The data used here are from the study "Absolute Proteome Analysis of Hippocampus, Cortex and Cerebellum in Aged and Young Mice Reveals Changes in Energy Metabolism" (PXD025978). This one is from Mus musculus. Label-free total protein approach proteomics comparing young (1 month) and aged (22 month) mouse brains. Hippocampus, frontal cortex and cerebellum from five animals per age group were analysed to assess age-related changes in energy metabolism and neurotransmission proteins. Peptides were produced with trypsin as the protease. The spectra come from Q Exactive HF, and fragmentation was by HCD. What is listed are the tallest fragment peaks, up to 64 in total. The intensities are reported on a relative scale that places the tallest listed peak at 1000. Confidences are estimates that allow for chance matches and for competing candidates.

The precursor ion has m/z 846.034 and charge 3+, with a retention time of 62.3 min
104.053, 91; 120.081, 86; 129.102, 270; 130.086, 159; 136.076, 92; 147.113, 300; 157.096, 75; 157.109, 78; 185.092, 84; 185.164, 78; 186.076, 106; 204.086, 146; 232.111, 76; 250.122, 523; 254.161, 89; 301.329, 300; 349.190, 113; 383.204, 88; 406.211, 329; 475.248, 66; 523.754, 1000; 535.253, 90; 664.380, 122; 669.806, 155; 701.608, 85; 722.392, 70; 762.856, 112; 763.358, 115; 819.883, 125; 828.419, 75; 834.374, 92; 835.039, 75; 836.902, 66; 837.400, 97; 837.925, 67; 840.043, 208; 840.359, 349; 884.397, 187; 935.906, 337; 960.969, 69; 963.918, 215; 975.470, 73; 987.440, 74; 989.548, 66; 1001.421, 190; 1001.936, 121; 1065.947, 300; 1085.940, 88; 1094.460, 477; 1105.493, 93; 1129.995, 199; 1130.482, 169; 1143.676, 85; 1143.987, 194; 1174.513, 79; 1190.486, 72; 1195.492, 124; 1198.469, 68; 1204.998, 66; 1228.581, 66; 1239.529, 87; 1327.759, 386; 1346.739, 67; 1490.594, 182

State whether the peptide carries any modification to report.
No, nothing to report.

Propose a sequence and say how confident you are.
RPEGRTYADYESVNECMEGVCK
Confidence in the match: 99%
Close rivals: none close

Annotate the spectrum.
immonium M (104.053), y_1-H2O+ (129.102), y_1-NH3+ (130.086), immonium Y (136.076), y_1+ (147.113), internal-GV (157.096), y_2-H2O+ (232.111), y_2+ (250.122), b_2+ (254.161), y_3+ (349.190), b_3+ (383.204), y_4+ (406.211), b_9++ (523.754), y_5+ (535.253), b_11++ (669.806), b_13++ (762.856), b_13++ M+1 (763.358), b_14++ (819.883), precursor-NH3+++ (840.359), b_15++ (884.397), b_16++ (935.906), b_17++ (1001.421), b_18++ (1065.947), b_19-NH3++ (1085.940), b_19++ (1094.460), b_20++ (1143.987), y_21++ (1190.486), b_21++ (1195.492), y_13+ (1490.594)

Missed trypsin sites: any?
Uncut after R5; total 1.

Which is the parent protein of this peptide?
Enhancer of rudimentary homolog (Erh, P84089), residues 13 to 34.